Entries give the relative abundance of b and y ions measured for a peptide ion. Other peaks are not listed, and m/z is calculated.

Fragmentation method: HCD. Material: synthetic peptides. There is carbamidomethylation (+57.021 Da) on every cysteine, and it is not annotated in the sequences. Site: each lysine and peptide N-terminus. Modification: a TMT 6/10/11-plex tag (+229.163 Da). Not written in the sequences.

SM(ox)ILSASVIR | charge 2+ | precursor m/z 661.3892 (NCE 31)
1034.575   0.20 (b8)
1005.576   0.10 (y9)
935.507   0.17 (b7)
858.541   0.16 (y8)
848.475   0.05 (b6)
777.438   0.04 (b5)
745.457   0.23 (y7)
690.406   0.16 (b4)
632.373   0.19 (y6)
577.322   0.13 (b3)
545.341   0.03 (y5)
474.303   0.05 (y4)
464.238   0.11 (b2)
317.202   0.25 (b1)
288.203   0.05 (y2)
175.119   1.00 (y1)

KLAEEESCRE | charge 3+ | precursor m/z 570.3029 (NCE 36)
1122.473   0.15 (y9)
1009.389   0.21 (y8)
938.352   0.19 (y7)
809.309   0.28 (y6)
703.374   0.22 (b8++)
680.267   0.21 (y5)
623.358   0.58 (b7++)
579.842   1.00 (b6++)
551.224   0.42 (y4)
515.321   0.45 (b5++)
450.800   0.58 (b4++)
386.278   0.51 (b3++)
350.760   0.51 (b2++)
294.218   0.37 (b1++)
148.060   0.09 (y1)

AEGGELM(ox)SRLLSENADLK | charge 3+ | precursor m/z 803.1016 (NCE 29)
1231.710   0.09 (y9)
1118.625   0.21 (y8)
1054.049   0.05 (y17++)
1016.515   0.05 (b17++)
1005.541   0.21 (y7)
989.527   0.15 (y16++)
959.973   0.45 (b16++)
933.455   0.06 (b7)
918.509   0.09 (y6)
902.459   0.05 (b15++)
867.985   0.12 (y13++)
866.940   0.04 (b14++)
809.919   0.07 (b13++)
789.467   0.16 (y5)
786.419   0.22 (b6)
737.925   0.09 (y11++)
701.882   0.04 (b11++)
694.409   0.11 (y10++)
675.424   0.15 (y4)
673.335   0.26 (b5)
645.340   0.14 (b10++)
604.387   0.15 (y3)
588.798   0.05 (b9++)
544.293   0.05 (b4)
489.360   1.00 (y2)
487.271   0.04 (b3)
430.250   0.23 (b2)
376.276   0.45 (y1)
301.207   0.19 (b1)

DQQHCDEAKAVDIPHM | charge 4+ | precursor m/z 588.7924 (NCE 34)
928.454   0.05 (b12++)
807.895   0.01 (y12++)
738.373   0.07 (b4)
727.879   0.01 (y11++)
670.366   0.02 (y10++)
657.000   0.07 (b13+++)
619.305   1.00 (b12+++)
607.259   0.04 (b8++)
601.314   0.34 (b3)
580.963   0.11 (b11+++)
571.740   0.12 (b7++)
547.940   0.29 (b10+++)
524.261   0.28 (b9+++)
507.219   0.17 (b6++)
497.254   0.02 (y4)
473.256   0.13 (b2)
449.706   0.09 (b5++)
384.170   0.24 (y3)
369.690   0.15 (b4++)
345.197   0.17 (b1)
287.117   0.25 (y2)
150.058   0.02 (y1)

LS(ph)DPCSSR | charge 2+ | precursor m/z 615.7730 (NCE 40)
721.293   0.02 (y6)
625.280   0.09 (b3)
606.266   1.00 (y5)
509.214   0.01 (y4)
349.183   0.02 (y3)
343.254   0.08 (b1)
262.151   0.05 (y2)
175.119   0.13 (y1)

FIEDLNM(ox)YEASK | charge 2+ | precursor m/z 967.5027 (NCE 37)
1400.661   0.01 (b9)
1271.618   0.01 (b8)
1200.613   0.01 (y8)
1108.555   0.02 (b7)
1087.529   0.02 (y7)
973.486   0.01 (y6)
961.519   0.30 (b6)
847.476   0.25 (b5)
826.451   0.21 (y5)
734.392   1.00 (b4)
663.387   0.21 (y4)
619.365   0.29 (b3)
534.345   0.42 (y3)
490.323   0.35 (b2)
463.308   0.35 (y2)
377.239   0.73 (b1)
376.276   0.32 (y1)